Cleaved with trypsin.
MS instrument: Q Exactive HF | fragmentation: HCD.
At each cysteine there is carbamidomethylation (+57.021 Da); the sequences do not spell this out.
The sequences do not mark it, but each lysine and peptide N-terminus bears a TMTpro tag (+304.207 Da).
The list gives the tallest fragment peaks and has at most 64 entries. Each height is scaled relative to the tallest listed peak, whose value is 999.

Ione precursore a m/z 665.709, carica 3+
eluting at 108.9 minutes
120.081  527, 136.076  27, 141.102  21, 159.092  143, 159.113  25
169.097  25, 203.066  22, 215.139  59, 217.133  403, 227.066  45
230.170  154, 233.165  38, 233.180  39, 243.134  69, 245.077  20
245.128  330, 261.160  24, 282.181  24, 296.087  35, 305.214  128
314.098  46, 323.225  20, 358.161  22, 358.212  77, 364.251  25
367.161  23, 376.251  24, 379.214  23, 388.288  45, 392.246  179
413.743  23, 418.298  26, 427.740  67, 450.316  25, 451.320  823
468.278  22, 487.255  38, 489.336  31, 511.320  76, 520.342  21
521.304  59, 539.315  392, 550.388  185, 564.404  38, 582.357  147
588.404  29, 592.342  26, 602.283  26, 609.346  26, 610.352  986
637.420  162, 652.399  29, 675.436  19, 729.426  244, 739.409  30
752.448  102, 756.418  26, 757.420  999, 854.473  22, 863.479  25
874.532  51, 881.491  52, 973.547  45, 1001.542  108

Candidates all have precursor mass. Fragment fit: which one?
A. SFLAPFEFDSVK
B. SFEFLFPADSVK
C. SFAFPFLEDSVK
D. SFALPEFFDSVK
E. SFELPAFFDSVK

C fits best. Matches among the b and y ions: 7 for A, 6 for B, 11 for C, 7 for D and 6 for E.

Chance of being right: 99%
Identified fragments:
m/z 120.081: Imm-F
m/z 203.066: DS internal
m/z 215.139: LE-CO internal
m/z 217.133: FP-CO internal
m/z 227.066: ED-H2O internal
m/z 233.165: FL-CO internal
m/z 243.134: LE internal
m/z 245.077: ED internal
m/z 245.128: FP internal
m/z 261.160: FL internal
m/z 305.214: intact tag
m/z 358.161: LED internal
m/z 358.212: PFL internal
m/z 364.251: a1+
m/z 392.246: b1+
m/z 451.320: y1+
m/z 487.255: PFLE internal
m/z 511.320: a2+
m/z 521.304: b2-H2O+
m/z 539.315: b2+
m/z 550.388: y2+
m/z 582.357: a3+
m/z 592.342: b3-H2O+
m/z 602.283: PFLED internal
m/z 610.352: b3+
m/z 637.420: y3+
m/z 729.426: a4+
m/z 739.409: b4-H2O+
m/z 752.448: y4+
m/z 757.420: b4+
m/z 854.473: b5+
m/z 863.479: y5-H2O+
m/z 881.491: y5+
m/z 973.547: a6+
m/z 1001.542: b6+